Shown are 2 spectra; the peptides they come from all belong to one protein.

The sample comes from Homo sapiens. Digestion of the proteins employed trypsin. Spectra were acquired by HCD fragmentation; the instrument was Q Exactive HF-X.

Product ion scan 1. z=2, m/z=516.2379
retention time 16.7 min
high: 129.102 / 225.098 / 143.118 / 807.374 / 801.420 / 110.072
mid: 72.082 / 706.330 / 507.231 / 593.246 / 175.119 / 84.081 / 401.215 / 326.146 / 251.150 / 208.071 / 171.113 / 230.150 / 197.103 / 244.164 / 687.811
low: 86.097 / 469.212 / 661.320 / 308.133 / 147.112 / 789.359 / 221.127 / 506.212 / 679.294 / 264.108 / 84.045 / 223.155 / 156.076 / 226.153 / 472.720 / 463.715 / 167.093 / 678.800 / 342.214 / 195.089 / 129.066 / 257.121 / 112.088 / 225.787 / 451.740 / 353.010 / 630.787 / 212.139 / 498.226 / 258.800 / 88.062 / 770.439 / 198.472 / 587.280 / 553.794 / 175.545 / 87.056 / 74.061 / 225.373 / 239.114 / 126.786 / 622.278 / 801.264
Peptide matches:
1. SHTLSGGCGGR (firm)
Interpreted peaks:
175.119,y1
506.212,y6
593.246,y7
706.330,y8
807.374,y9
472.720,y10++
225.098,b2
326.146,b3
463.715,y10-H2O++
308.133,b3-H2O
197.103,a2
507.231,precursor-H2O++
74.061,imm. T
86.097,imm. L/I
110.072,imm. H
112.088,imm. R-NH3

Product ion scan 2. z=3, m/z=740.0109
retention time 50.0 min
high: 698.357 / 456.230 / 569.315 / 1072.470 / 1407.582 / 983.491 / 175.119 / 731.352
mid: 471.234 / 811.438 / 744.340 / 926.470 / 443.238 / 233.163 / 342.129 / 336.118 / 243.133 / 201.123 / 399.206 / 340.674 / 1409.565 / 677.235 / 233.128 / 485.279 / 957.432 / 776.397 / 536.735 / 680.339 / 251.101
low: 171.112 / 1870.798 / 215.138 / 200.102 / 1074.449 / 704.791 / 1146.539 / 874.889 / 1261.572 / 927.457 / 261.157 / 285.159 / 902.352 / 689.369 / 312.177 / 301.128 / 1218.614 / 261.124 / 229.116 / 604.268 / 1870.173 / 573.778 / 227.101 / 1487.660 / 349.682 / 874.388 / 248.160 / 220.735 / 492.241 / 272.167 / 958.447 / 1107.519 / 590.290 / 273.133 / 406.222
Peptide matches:
1. VAYHPYPEDYGDIEIGSHR (firm)
Interpreted peaks:
175.119,y1
312.177,y2
399.206,y3
456.230,y4
569.315,y5
285.159,y5++
698.357,y6
349.682,y6++
811.438,y7
406.222,y7++
926.470,y8
983.491,y9
492.241,y9++
1146.539,y10
573.778,y10++
1261.572,y11
1487.660,y13
744.340,y13++
874.388,y15++
171.112,b2
471.234,b4
731.352,b6
957.432,b8
1072.470,b9
536.735,b9++
1407.582,b12
680.339,y6-H2O
340.674,y6-H2O++
443.238,a4
201.123,int(DI-CO)
215.138,int(IE-CO)
227.101,int(PE)
229.116,int(DI)
233.128,int(PY-CO)
243.133,int(IE)
261.124,int(PY)
273.133,int(YH-CO)
301.128,int(YH)
336.118,int(DYG)
342.129,int(PED)
677.235,int(PEDYGD)
874.889,y15++ 13C

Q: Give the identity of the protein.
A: Insulin receptor substrate 2 (IRS2, Q9Y4H2).

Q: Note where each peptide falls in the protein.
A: SHTLSGGCGGR (402-412), VAYHPYPEDYGDIEIGSHR (623-641).

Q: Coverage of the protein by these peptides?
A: 30 of 1338 residues, which is 2%.